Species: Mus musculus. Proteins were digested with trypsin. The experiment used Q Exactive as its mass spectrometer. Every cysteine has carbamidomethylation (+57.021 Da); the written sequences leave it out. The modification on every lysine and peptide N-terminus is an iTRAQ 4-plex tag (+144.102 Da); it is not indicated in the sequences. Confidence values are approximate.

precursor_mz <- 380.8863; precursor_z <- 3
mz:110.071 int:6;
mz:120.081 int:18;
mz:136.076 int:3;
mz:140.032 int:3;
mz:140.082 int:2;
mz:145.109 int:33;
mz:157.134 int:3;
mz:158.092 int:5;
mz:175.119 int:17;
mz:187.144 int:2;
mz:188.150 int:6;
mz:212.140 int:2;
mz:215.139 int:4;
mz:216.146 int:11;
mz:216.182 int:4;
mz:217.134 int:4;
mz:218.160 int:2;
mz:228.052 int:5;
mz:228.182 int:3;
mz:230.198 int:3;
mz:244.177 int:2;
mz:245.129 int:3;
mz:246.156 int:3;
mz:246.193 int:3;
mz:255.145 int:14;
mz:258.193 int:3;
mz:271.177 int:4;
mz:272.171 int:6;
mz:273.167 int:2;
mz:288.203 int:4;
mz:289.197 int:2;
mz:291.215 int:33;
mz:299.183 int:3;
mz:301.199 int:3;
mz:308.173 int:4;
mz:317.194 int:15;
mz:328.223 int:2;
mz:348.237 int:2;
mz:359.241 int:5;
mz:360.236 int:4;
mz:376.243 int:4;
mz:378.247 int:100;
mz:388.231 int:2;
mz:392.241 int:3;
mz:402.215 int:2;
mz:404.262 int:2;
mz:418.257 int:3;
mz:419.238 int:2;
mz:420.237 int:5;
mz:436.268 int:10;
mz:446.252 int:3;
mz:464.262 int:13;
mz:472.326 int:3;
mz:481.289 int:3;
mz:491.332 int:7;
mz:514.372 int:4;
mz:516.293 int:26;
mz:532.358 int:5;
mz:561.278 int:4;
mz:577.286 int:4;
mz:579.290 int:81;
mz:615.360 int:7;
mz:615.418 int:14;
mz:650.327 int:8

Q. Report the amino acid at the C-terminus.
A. Lysine, symbol K.

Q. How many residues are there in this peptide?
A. 8 residues.

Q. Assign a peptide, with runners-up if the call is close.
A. {"ATFDAISK": "99%"}

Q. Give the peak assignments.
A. imm F (120.081) | whole tag (145.109) | a1+ (188.150) | b1+ (216.146) | a2+ (289.197) | y1+ (291.215) | b2-H2O+ (299.183) | b2+ (317.194) | y2-H2O+ (360.236) | y2+ (378.247) | a3+ (436.268) | b3-H2O+ (446.252) | b3+ (464.262) | y3+ (491.332) | b4-H2O+ (561.278) | b4+ (579.290) | b5+ (650.327)